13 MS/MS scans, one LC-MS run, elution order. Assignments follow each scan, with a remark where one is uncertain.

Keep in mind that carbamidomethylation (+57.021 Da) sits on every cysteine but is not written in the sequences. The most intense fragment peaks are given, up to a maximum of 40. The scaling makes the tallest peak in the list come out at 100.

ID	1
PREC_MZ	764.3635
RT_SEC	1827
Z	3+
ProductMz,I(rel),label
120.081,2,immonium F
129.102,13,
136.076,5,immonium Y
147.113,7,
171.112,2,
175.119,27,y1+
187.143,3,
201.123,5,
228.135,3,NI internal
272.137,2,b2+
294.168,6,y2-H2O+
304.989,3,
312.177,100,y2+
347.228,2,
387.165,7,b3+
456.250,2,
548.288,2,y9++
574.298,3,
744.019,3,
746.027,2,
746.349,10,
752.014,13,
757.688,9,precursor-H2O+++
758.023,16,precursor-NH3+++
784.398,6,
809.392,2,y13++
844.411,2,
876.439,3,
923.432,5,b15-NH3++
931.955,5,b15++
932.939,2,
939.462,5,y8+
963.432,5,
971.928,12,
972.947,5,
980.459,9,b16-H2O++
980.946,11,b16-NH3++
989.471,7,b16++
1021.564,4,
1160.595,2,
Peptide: DRDREPYFDRPSNITDHR with an M+2 precursor
Estimated confidence: good
Backbone bonds with an ion: 8 of 17 | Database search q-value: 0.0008 | From protein: YLP motif-containing protein 1 (Ylpm1, Q9R0I7) | Location: 931-948 | Taxon: Mus musculus

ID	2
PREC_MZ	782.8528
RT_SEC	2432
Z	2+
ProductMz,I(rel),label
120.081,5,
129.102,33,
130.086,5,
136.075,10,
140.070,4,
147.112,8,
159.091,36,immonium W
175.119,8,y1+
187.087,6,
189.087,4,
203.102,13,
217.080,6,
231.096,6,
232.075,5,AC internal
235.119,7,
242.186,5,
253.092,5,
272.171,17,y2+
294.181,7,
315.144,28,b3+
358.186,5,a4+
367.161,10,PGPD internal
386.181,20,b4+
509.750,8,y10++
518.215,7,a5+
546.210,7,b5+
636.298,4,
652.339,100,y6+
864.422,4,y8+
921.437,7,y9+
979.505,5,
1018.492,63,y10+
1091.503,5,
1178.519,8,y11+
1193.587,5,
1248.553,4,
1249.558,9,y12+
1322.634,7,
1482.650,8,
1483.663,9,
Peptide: AGWACPGPDPGPEPR with an M+1 precursor
Estimated confidence: firm
Backbone bonds with an ion: 8 of 14 | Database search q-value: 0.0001 | From protein: Actin-related protein 5 (Actr5, Q80US4) | Location: 44-58 | Taxon: Mus musculus

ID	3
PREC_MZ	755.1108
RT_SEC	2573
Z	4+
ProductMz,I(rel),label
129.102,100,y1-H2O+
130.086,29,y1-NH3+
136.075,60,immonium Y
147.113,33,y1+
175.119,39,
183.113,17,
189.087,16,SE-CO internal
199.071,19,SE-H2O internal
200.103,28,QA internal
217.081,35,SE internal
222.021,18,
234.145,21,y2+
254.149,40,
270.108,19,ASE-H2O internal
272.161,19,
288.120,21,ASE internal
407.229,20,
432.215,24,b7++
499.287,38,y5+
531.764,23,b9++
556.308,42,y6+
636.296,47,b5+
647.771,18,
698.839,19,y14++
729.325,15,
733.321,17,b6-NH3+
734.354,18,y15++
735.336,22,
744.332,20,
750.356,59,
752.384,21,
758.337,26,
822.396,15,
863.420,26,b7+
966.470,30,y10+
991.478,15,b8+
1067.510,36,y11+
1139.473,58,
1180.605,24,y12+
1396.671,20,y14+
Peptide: KYEQSNLQAASEAQASELTTN[+0.9840]GHGPPASK with an M+2 precursor
Estimated confidence: good
Backbone bonds with an ion: 13 of 28 | From protein: DNA polymerase delta subunit 3 (Pold3, Q9EQ28) | Location: 153-181 | Taxon: Mus musculus

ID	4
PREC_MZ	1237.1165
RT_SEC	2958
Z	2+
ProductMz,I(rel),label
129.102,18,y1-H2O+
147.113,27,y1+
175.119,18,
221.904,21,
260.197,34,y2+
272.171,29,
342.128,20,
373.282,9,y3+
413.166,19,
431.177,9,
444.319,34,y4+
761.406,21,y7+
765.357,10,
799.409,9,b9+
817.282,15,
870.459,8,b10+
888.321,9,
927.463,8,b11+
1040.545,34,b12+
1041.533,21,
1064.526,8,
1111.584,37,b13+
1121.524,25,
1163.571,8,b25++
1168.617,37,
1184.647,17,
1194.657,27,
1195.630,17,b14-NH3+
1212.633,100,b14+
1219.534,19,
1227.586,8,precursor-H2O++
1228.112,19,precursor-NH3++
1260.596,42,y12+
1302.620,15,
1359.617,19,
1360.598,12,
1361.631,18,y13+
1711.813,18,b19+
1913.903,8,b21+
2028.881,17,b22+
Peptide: RAAAASAAEAGIATPGTEDSDDALLK with an M+1 precursor
Estimated confidence: good
Backbone bonds with an ion: 12 of 25 | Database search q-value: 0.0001 | From protein: 26S proteasome non-ATPase regulatory subunit 4 (Psmd4, O35226) | Location: 237-262 | Taxon: Mus musculus

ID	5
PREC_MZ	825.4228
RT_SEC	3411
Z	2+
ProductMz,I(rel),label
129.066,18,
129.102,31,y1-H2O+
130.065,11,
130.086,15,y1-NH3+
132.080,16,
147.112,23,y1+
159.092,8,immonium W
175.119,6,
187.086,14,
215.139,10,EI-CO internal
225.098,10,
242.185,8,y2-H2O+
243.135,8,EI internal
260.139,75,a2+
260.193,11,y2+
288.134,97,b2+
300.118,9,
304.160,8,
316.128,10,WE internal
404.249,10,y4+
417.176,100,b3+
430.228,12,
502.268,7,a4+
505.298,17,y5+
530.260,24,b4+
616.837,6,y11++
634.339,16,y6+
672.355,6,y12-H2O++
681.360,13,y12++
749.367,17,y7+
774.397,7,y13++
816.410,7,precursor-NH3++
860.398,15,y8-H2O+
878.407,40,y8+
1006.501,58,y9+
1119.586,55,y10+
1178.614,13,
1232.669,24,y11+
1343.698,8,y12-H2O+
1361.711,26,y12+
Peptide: TWEILKEDETGSLK with an M+1 precursor
Estimated confidence: firm
Backbone bonds with an ion: 12 of 13 | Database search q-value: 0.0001 | From protein: General transcription factor IIH subunit 2 (Gtf2h2, Q9JIB4) | Location: 18-31 | Taxon: Mus musculus

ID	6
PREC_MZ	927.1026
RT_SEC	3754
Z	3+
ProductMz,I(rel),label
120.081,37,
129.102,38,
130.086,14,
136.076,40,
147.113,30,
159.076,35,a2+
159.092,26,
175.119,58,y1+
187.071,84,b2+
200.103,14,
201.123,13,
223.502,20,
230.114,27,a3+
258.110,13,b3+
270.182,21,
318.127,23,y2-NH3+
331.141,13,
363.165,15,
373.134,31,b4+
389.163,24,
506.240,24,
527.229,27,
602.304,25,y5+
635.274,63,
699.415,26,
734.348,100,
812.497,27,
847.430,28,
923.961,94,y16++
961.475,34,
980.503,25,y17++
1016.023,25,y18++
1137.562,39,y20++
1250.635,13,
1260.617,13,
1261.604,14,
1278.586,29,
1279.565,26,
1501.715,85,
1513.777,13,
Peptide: DAADMNEALPGERPDTIHLEGLPCR with an M+2 precursor
Estimated confidence: good
Backbone bonds with an ion: 9 of 24 | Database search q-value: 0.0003 | From protein: A-kinase anchoring protein 17A (Akap17a, A0AAA9WW07) | Location: 135-159 | Taxon: Mus musculus

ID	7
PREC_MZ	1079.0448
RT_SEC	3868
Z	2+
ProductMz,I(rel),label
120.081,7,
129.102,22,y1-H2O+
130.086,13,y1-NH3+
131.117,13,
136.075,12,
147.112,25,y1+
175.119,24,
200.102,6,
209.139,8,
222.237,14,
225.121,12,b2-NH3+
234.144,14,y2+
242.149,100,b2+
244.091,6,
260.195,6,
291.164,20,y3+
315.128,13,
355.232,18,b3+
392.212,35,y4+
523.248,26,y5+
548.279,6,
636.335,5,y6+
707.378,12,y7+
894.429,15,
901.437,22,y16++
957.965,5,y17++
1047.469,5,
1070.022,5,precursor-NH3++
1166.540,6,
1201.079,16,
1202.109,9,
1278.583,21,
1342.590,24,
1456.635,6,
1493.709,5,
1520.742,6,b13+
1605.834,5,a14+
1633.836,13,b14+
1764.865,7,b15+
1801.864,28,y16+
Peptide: LQIPEEEREPVEAIMTGSK with an M+1 precursor
Estimated confidence: firm
Backbone bonds with an ion: 9 of 18 | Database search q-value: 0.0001 | From protein: Protein regulator of cytokinesis 1 (Prc1, Q99K43) | Location: 250-268 | Taxon: Mus musculus

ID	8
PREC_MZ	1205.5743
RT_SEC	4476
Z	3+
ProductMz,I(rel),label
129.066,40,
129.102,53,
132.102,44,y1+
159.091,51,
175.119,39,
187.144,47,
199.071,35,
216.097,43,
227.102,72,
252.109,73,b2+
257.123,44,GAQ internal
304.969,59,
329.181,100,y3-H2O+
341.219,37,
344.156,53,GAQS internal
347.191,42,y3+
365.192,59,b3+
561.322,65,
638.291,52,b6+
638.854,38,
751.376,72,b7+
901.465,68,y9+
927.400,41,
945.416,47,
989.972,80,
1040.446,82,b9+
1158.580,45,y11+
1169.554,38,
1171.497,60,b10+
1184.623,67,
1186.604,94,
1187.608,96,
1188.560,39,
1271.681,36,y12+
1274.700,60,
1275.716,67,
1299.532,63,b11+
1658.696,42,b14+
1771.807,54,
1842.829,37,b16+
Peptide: NHLSGEICEMQTEELAGNSQILKEPETVGAQSI with an M+2 precursor
Estimated confidence: good
Backbone bonds with an ion: 14 of 32 | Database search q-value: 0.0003 | From protein: Pericentriolar material 1 protein (Pcm1, Q9R0L6) | Location: 1993-2025 | Taxon: Mus musculus

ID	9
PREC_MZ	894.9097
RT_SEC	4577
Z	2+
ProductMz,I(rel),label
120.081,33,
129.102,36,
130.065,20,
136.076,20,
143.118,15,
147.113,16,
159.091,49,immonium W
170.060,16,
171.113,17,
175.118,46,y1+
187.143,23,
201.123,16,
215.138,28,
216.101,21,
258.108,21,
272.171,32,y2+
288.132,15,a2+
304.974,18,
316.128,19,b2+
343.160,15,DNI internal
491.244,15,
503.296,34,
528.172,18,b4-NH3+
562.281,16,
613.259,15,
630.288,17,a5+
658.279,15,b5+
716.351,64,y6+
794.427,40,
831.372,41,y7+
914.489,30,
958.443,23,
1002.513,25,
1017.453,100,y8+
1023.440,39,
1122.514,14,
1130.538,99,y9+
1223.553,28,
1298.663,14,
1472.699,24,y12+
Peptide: WEDNIIWDAQNMPR with an M+1 precursor
Estimated confidence: firm
Backbone bonds with an ion: 7 of 13 | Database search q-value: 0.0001 | From protein: Transcription initiation factor TFIID subunit 1 (Taf1, Q80UV9) | Location: 501-514 | Taxon: Mus musculus

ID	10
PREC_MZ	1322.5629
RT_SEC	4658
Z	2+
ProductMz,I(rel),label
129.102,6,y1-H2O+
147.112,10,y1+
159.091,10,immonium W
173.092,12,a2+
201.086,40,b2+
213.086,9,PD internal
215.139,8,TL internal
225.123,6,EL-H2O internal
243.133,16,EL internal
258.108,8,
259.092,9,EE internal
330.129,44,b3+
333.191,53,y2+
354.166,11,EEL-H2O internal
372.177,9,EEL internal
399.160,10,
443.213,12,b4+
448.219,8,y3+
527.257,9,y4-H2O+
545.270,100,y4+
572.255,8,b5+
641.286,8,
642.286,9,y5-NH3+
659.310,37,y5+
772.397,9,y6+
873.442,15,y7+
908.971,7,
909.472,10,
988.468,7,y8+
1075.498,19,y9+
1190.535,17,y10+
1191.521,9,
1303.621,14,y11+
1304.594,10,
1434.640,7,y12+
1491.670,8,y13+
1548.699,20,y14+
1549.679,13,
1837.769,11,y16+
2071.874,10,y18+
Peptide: AEELESFCEGGMLDSDTLNPDWK with an M+1 precursor
Estimated confidence: firm
Backbone bonds with an ion: 19 of 22 | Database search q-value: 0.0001 | From protein: SR-related and CTD-associated factor 4 (Scaf4, Q7TSH6) | Location: 670-692 | Taxon: Mus musculus

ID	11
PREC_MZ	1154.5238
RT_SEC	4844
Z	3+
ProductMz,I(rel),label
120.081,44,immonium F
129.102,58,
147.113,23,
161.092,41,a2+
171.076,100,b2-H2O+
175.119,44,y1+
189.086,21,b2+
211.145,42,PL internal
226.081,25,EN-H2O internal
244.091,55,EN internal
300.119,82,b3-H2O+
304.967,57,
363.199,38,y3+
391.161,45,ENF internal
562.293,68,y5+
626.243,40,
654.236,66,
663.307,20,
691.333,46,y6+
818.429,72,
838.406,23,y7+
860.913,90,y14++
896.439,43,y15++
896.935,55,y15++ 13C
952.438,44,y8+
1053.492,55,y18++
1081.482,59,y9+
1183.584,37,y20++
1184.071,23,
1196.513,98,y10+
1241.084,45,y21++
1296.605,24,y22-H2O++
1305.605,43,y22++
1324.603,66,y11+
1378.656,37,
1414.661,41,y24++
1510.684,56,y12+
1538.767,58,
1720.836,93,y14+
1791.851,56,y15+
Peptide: STENSNAFQ[+0.9840]DFLAQDAPLWKDENFEAQTSR with an M+1 precursor
Estimated confidence: speculative
Alternatives: STENSNAFQDFLAQDAPLWKDENFEAQTSR with an M+2 precursor (speculative); STEN[+0.9840]SNAFQDFLAQDAPLWKDENFEAQTSR with an M+1 precursor (speculative); STENSN[+0.9840]AFQDFLAQDAPLWKDENFEAQTSR with an M+1 precursor (speculative)
From protein: Testis-expressed protein 22 (Tex22, Q9D9U4) | Location: 156-185 | Taxon: Mus musculus

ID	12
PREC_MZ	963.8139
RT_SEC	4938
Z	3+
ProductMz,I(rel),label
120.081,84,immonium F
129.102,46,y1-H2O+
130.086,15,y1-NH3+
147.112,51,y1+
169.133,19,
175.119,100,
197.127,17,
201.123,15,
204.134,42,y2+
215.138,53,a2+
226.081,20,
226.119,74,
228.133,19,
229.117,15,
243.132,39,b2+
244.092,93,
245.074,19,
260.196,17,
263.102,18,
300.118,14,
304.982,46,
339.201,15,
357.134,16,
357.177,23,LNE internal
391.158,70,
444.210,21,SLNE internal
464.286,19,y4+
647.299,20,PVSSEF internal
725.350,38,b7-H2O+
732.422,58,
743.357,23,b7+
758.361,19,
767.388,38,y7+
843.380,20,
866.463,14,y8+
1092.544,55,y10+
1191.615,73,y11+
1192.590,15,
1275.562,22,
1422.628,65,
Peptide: ELSEGNIN[+0.9840]GNISLNEIVEPVSSEFIGK
Estimated confidence: tentative
Alternatives: ELSEGNINGNISLN[+0.9840]EIVEPVSSEFIGK (speculative); ELSEGNINGN[+0.9840]ISLNEIVEPVSSEFIGK (speculative)
From protein: Cholesterol transporter ABCA5 (Abca5, Q8K448) | Location: 449-475 | Taxon: Mus musculus

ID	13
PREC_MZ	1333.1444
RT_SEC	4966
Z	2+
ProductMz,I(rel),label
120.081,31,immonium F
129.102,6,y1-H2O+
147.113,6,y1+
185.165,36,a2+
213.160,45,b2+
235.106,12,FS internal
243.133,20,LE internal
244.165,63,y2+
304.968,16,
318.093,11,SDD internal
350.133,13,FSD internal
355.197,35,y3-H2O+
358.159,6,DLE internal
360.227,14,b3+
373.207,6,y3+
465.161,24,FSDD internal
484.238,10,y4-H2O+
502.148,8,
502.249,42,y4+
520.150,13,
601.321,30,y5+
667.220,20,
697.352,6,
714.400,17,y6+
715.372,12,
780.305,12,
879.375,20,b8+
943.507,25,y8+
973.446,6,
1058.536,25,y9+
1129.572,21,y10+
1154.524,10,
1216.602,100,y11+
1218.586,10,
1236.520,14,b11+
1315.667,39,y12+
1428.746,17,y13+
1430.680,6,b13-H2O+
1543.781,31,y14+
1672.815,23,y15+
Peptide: VIFSDDSDLEDLVSADTQLVEEPK with an M+1 precursor
Estimated confidence: firm
Backbone bonds with an ion: 17 of 23 | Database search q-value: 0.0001 | From protein: Separin (Espl1, P60330) | Location: 1388-1411 | Taxon: Mus musculus

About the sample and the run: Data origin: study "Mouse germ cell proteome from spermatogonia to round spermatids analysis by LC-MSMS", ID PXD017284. Derived from Mus musculus. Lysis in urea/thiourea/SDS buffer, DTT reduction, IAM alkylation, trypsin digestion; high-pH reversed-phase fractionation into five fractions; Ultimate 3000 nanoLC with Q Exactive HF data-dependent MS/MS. Sample conditions: material: male germ cells; time: round spermatids; fraction: fraction 1. The protease used was trypsin. Instrument used: Q Exactive HF. Fragmentation used: HCD.